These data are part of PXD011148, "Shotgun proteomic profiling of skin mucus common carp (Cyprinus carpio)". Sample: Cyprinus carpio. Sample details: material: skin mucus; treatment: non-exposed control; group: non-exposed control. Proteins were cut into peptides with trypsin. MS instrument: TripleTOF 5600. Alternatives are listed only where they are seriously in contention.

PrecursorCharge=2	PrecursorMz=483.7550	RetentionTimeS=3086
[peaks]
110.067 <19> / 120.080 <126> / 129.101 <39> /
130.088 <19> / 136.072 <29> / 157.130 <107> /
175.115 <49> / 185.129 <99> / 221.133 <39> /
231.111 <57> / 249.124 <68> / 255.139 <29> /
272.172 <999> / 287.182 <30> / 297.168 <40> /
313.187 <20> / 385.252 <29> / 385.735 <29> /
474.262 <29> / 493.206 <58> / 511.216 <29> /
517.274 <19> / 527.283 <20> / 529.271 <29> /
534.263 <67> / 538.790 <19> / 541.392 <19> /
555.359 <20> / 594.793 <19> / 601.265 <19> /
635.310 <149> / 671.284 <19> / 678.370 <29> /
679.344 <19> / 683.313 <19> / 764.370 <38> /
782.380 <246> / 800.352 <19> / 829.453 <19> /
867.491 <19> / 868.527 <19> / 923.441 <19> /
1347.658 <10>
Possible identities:
1. ALFTFDPR (prob. 99%)
Modified residues: none | Formula: C46H67N11O12 | Error: -1.7 ppm | Share of listed intensity explained: 67% | Bond coverage: 4 of 7 | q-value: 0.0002 | Stretches of unproven order: A1-L2, F5-D6, P7-R8
Assigned peaks: 120.080 [immonium F]; 185.129 [b2]; 231.111 [internal FT-18]; 249.124 [internal FT]; 272.172 [y2]; 511.216 [internal FTFD]; 534.263 [y4]; 635.310 [y5]; 764.370 [y6-18]; 782.380 [y6]